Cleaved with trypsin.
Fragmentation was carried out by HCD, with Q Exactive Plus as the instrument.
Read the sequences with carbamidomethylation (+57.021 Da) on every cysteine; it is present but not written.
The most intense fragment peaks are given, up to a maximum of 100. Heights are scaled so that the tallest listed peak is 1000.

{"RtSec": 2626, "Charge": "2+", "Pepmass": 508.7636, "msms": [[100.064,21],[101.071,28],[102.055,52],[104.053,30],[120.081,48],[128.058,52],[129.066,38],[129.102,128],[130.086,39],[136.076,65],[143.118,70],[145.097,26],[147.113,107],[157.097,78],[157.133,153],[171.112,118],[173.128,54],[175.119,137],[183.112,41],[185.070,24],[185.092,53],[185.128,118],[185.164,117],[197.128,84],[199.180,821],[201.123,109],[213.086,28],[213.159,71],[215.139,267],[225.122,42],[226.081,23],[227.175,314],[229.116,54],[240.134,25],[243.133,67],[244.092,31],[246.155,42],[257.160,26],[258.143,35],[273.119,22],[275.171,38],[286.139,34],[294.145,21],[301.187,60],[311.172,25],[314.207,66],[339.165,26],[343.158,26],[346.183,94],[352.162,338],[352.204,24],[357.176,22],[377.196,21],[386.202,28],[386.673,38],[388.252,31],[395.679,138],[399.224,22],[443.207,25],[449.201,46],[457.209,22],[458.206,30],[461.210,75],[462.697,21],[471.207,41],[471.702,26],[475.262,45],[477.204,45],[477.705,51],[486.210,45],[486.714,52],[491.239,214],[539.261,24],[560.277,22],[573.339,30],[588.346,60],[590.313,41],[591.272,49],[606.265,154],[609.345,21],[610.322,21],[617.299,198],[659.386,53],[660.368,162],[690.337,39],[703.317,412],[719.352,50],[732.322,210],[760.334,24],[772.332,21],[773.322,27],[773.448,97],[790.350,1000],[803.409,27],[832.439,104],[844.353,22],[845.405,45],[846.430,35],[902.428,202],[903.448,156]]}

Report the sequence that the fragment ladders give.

Charge 2+ and m/z 508.7636 put the neutral mass of the precursor at 1015.513 Da.

Start at 19.018 (water plus a proton) and follow the y series from the C-terminus:
y1 175.119: +156.101 = R
y2 246.155: +71.036 = A
y3 377.196: +131.041 = M
y4 491.239: +114.043 = N
y5 606.265: +115.026 = D
y6 703.317: +97.052 = P
y7 790.350: +87.033 = S
Difference between MH+ and the last y ion: 226.17 = a mass that would fit L/I + L/I

Stepping through the b ions from the N-terminus, beginning from a proton (1.007):
b2 227.175: +226.168 = a mass that would fit L/I + L/I
b3 314.207: +87.032 = S

So far the sequence reads [226.168]SPDNMAR, with masses in place of the unread parts.

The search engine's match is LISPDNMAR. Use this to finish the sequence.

- LI: calculated 226.168, observed 226.168
The peptide's calculated mass is 1015.512 Da.

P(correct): 0.99
Identified fragments: 104.05 imm M, 157.10 int SP-CO, 173.13 int IS-CO, 175.12 y1, 183.11 int IS-H2O, 185.09 int SP, 199.18 a2, 201.12 int IS, 213.09 int PD, 227.18 b2, 246.16 y2, 314.21 b3, 343.16 y6-H2O++, 352.16 y6++, 377.20 y3, 386.67 y7-H2O++, 395.68 y7++, 491.24 y4, 606.27 y5, 703.32 y6, 772.33 y7-H2O, 773.32 y7-NH3, 790.35 y7